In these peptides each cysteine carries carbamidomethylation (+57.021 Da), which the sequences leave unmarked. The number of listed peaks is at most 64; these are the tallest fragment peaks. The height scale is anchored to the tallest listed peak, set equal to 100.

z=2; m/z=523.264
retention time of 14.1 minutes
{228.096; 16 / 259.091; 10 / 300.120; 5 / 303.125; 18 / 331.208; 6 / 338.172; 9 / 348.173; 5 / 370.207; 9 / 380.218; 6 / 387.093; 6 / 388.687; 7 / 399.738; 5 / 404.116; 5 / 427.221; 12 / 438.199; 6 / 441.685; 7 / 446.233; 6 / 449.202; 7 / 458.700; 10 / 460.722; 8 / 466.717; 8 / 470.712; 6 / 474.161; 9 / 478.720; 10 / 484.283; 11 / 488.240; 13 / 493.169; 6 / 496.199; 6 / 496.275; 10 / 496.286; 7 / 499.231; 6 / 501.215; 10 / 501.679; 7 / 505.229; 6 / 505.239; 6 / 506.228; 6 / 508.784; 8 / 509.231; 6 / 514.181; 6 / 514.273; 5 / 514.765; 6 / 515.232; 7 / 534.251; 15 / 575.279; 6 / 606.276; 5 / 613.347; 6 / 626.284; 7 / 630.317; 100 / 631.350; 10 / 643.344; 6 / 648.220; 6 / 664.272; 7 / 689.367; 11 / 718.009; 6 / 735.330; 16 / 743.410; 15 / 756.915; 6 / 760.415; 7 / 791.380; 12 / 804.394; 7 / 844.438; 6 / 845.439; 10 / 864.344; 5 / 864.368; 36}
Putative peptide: SNTLPSDVGR [99%]
Calculated monoisotopic mass: 1044.5200 Da; Intensity explained: 25%; Cleavages seen: 5 of 9; Protein: Glutamate receptor-interacting protein 1 (GRIP1, Q9Y3R0); Measured neutral mass: 1044.513 Da
Peak annotations: [(331.208, "y3"), (446.233, "y4"), (630.317, "y6"), (743.410, "y7"), (844.438, "y8"), (303.125, "b3"), (300.120, "internal PSD")]

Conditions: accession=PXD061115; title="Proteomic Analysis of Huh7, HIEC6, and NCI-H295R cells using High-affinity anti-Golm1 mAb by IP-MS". Taxonomy: Homo sapiens. Recorded for this sample: strain: NCI-H295R; treatment: control IgG pull-down; extract: immunoprecipitation. Protein digestion was performed with trypsin. Spectrometer: Bruker Daltonics timsTOF series.